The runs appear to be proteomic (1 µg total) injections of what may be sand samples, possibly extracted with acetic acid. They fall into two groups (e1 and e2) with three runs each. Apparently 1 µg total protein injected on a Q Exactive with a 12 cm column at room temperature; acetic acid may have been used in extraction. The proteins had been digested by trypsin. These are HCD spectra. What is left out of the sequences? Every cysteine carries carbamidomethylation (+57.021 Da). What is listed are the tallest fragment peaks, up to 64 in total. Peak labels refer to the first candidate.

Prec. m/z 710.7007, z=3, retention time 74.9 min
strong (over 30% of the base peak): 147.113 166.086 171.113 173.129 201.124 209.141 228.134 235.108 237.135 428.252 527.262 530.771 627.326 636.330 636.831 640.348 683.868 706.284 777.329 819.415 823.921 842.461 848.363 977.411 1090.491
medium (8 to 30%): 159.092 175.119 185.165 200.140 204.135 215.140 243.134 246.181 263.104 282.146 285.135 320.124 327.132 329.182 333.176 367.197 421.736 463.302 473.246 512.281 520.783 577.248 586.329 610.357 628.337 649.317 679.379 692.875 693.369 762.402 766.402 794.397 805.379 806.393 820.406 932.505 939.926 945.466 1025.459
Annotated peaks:
147.113 y1 +K
333.176 y3 +AD
577.248 y5 +DE
706.284 y6 +E
777.329 y7 +A
848.363 y8 +A
977.411 y9 +E
1090.491 y10 +I
201.124 b2 +TV
610.357 b6-H2O
173.129 a2
329.182 SLQ internal
428.252 VSLQ internal
ID: TVSLQVPTTIIEAAEDEADK [good]
Chemical formula: C91H152N22O36
Error: +3.0 ppm
Intensity explained: 27%
Bonds covered: 9 of 19
Order not shown by the fragments: T1-V2, S3-I10, D16-E17, A18-D19